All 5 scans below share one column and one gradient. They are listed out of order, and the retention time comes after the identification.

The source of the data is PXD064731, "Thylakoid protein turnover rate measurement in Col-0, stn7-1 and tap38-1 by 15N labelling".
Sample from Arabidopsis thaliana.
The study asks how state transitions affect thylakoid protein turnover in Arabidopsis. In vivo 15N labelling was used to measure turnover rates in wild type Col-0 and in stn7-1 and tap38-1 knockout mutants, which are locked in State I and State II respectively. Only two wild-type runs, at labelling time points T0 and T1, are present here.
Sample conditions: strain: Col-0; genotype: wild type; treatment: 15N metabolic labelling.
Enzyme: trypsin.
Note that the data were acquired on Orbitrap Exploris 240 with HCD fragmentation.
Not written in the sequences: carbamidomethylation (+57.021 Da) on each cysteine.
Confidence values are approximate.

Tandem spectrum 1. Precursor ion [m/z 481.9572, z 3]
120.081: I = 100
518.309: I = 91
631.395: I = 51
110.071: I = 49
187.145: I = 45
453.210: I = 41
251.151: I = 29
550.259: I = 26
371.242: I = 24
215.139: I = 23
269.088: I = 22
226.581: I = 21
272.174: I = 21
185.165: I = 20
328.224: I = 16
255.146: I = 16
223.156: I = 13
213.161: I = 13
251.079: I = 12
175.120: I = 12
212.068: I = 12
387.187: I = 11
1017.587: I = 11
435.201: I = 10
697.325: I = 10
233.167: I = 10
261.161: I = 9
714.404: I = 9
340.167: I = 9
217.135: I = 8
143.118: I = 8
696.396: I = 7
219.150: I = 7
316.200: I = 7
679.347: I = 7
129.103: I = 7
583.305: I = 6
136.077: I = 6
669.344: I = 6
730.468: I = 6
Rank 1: TLLVTDAVIFVPR, 99%
Fragment ions: 120.081 -> Imm-F; 175.120 -> y1; 185.165 -> internal LV-CO; 187.145 -> a2; 213.161 -> internal LV; 215.139 -> b2; 233.167 -> internal IF-CO; 255.146 -> y2-NH3; 261.161 -> internal IF; 272.174 -> y2; 316.200 -> y5++; 328.224 -> b3; 371.242 -> y3; 387.187 -> internal VTDA; 518.309 -> y4; 631.395 -> y5; 696.396 -> b7-H2O; 714.404 -> b7; 730.468 -> y6; 1017.587 -> y9
RT (min): 71.3

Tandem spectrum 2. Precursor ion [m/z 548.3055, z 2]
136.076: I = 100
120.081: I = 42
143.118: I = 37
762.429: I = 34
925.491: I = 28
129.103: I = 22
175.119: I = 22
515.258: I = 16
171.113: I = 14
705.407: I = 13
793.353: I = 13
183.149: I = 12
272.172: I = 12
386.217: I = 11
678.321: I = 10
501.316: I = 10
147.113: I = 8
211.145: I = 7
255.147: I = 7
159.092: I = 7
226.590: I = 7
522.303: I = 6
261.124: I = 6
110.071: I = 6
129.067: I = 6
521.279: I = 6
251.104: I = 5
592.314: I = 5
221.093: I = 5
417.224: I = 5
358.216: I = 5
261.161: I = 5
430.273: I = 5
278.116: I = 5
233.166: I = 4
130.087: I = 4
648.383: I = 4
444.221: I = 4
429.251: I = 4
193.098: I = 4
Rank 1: AVYGGFAAALR, 99%
Fragment ions: 120.081 -> Imm-F; 136.076 -> Imm-Y; 143.118 -> a2; 171.113 -> b2; 175.119 -> y1; 193.098 -> internal YG-CO; 221.093 -> internal YG; 278.116 -> internal YGG; 430.273 -> y4; 501.316 -> y5; 648.383 -> y6; 705.407 -> y7; 762.429 -> y8; 925.491 -> y9
RT (min): 40.7

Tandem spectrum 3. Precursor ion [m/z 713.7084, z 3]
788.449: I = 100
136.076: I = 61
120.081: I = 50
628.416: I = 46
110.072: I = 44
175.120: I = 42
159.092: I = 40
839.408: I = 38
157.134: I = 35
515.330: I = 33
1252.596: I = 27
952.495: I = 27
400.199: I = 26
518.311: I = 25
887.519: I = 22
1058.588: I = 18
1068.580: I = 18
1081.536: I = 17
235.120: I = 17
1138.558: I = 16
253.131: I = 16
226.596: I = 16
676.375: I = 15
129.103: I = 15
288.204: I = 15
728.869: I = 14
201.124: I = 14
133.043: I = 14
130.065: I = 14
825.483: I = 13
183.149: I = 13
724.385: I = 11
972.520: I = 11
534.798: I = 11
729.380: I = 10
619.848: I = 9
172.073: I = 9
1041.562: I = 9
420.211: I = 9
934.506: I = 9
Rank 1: VYHPNIDLEGNVCLNILR, 99%
Fragment ions: 110.072 -> Imm-H; 133.043 -> Imm-C(cam); 136.076 -> Imm-Y; 172.073 -> internal GN; 175.120 -> y1; 235.120 -> internal HP; 288.204 -> y2; 400.199 -> b3; 420.211 -> b7++; 515.330 -> y4; 628.416 -> y5; 724.385 -> b6; 788.449 -> y6; 839.408 -> b7; 887.519 -> y7; 952.495 -> b8; 1041.562 -> y9-NH3; 1058.588 -> y9; 1081.536 -> b9; 1138.558 -> b10; 1252.596 -> b11
RT (min): 58.3

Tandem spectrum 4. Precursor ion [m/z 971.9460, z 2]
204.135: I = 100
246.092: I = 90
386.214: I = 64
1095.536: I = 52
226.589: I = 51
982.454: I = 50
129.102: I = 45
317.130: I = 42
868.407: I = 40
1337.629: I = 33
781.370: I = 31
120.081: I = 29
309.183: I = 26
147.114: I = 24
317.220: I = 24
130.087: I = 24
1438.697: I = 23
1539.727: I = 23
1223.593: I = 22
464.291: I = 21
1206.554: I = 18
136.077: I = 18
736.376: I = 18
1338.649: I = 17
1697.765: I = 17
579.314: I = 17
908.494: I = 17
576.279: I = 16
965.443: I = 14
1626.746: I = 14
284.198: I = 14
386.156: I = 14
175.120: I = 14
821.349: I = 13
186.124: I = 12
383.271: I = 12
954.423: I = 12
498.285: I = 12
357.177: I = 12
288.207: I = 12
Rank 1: MNASTTNQLNSSDDFLGK, 99%
Fragment ions: 120.081 -> Imm-F; 129.102 -> y1-H2O; 130.087 -> y1-NH3; 147.114 -> y1; 186.124 -> y2-H2O; 204.135 -> y2; 246.092 -> b2; 317.130 -> b3; 317.220 -> y3; 386.156 -> b4-H2O; 464.291 -> y4; 579.314 -> y5; 781.370 -> y7; 868.407 -> y8; 982.454 -> y9; 1095.536 -> y10; 1206.554 -> y11-NH3; 1223.593 -> y11; 1337.629 -> y12; 1438.697 -> y13; 1539.727 -> y14; 1626.746 -> y15; 1697.765 -> y16
RT (min): 37.8

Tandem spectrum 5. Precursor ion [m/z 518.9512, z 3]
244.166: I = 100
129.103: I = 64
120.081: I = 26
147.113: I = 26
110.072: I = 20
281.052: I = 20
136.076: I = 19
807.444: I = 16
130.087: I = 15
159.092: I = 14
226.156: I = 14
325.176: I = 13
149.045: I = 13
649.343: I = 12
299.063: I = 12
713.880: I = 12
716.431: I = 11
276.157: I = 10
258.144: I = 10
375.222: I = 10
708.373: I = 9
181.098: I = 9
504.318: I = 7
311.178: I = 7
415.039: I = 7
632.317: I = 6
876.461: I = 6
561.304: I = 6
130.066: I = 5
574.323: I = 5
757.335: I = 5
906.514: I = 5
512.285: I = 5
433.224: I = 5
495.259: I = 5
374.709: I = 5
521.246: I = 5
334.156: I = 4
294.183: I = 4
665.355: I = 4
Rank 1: KPTANHVVFWVEK, 99%
Fragment ions: 110.072 -> Imm-H; 120.081 -> Imm-F; 129.103 -> y1-H2O; 130.066 -> y2-NH3++; 130.087 -> y1-NH3; 147.113 -> y1; 159.092 -> Imm-W; 226.156 -> b2; 258.144 -> y2-H2O; 276.157 -> y2; 325.176 -> b6++; 334.156 -> internal FW; 374.709 -> b7++; 375.222 -> y3; 433.224 -> internal VFW; 495.259 -> b5-NH3; 512.285 -> b5; 521.246 -> internal PTANH; 561.304 -> y4; 632.317 -> b6-NH3; 649.343 -> b6; 665.355 -> y11++; 708.373 -> y5; 713.880 -> y12++; 807.444 -> y6; 906.514 -> y7
RT (min): 26.0